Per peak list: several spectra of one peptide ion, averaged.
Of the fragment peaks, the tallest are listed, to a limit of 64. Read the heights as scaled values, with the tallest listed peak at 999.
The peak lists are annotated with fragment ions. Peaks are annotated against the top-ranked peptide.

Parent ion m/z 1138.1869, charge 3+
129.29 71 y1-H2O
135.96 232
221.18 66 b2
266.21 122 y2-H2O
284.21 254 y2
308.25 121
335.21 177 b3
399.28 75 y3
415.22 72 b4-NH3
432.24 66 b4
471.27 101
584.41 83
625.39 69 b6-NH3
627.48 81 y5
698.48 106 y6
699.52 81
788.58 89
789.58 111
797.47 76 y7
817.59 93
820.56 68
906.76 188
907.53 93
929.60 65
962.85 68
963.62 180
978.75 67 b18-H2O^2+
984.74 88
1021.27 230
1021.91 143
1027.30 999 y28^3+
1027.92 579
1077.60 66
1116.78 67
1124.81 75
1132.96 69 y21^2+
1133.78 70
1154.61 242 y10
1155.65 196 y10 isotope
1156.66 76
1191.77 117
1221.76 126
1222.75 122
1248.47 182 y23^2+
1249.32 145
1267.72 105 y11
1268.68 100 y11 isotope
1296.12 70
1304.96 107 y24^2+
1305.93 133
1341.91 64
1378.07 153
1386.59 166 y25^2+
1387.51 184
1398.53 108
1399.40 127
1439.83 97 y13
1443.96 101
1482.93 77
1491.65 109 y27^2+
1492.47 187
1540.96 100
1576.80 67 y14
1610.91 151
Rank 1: YGNPPIYITENGMGDVDHGDLPMEVALDDHK, confident, 99%
Molecular formula: C148H222N38O51S2
Theoretical neutral mass: 3411.5388 Da
Backbone bonds with an ion: 16 of 30

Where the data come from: organism=Zea mays. Frag. method: HCD. Fragment tolerance: 0.5 m/z.